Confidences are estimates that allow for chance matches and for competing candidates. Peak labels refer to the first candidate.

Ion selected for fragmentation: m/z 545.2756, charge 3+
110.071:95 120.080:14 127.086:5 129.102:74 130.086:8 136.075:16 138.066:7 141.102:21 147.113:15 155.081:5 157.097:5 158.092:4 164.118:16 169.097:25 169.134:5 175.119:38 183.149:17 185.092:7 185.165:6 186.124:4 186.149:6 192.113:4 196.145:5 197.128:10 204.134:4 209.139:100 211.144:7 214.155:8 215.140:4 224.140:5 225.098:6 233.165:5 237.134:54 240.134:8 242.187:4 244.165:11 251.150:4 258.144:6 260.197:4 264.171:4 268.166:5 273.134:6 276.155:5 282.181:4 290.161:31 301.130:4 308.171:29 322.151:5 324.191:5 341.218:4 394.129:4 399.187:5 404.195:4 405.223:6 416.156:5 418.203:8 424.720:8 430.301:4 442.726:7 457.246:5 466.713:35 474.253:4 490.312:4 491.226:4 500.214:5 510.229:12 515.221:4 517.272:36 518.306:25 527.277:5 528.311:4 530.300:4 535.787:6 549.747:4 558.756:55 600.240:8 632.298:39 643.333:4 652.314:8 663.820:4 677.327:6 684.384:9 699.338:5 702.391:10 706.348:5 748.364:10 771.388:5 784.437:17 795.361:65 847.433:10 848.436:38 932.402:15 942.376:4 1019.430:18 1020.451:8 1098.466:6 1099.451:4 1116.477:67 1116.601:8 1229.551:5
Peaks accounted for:
110.071 → immonium H
136.075 → immonium Y
141.102 → int. AP-CO
157.097 → int. PS-CO
158.092 → y1-NH3
169.097 → int. AP
175.119 → y1
183.149 → int. PI-CO
185.092 → int. PS
209.139 → a2
211.144 → int. PI
225.098 → int. SH
237.134 → b2
268.166 → int. VAP
273.134 → int. HY-CO
282.181 → int. API
290.161 → b3-H2O
301.130 → int. HY
308.171 → b3
322.151 → int. PSH
405.223 → b4
416.156 → int. HYD
418.203 → y3
466.713 → y7++
490.312 → a5
510.229 → y8++
515.221 → int. HYDV
517.272 → y4
518.306 → b5
549.747 → y9-H2O++
558.756 → y9++
600.240 → int. PSHYD
632.298 → y5
663.820 → y11++
684.384 → b7-H2O
699.338 → y12++
702.391 → b7
795.361 → y6
Suggested sequence: HVAPIPSHYDVQDR
Confidence: 99%
Modifications: none; Chemical formula: C72H108N22O22; Error: +2.5 ppm; Explained intensity: 59%; Bonds covered: 11 of 13; Neutral mass: 1632.805 Da; Residues whose order the peaks leave open: H1-V2, Q12-D13

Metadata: Biological source: Homo sapiens. The sample: clinical group: histologically normal; time: adult; material: ovary; extract: basic reversed-phase peptide fractionation; method: basic reversed-phase fractionation, LTQ Orbitrap Elite; fraction: 03. Proteolysis was carried out with trypsin. Note that fragmentation was by HCD.